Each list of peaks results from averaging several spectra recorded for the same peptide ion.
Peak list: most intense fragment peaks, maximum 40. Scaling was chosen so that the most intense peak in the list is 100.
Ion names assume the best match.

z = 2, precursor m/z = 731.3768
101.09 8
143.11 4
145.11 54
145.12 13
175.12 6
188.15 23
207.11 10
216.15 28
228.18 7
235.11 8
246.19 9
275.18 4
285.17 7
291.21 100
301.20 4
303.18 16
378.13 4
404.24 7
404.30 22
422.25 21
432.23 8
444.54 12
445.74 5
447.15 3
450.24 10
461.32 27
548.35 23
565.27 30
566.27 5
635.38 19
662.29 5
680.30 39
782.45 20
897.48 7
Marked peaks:
* 291.21 = y1
* 404.30 = y2
* 461.32 = y3
* 548.35 = y4
* 635.38 = y5
* 782.45 = y6
* 897.48 = y7
* 216.15 = b1
* 303.18 = b2
* 450.24 = b3
* 565.27 = b4
* 680.30 = b5
* 285.17 = b2-H2O
* 432.23 = b3-H2O
* 662.29 = b5-H2O
* 188.15 = a1
* 275.18 = a2
* 422.25 = a3
* 207.11 = internal SF-CO
* 235.11 = internal SF
* 378.13 = internal FDD
* 145.11 = whole tag
* 566.27 = b4 M+1
Possible identities:
#1 (itraq4)-ASFDDFSSGLK(itraq4), 99%
Mods: an iTRAQ 4-plex tag on the N-terminus and an iTRAQ 4-plex tag on K11 | Theoretical neutral mass: 1460.7391 Da | Intensity explained: 86%

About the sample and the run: The sample was sourced from Arabidopsis thaliana. The experiment used HCD for fragmentation.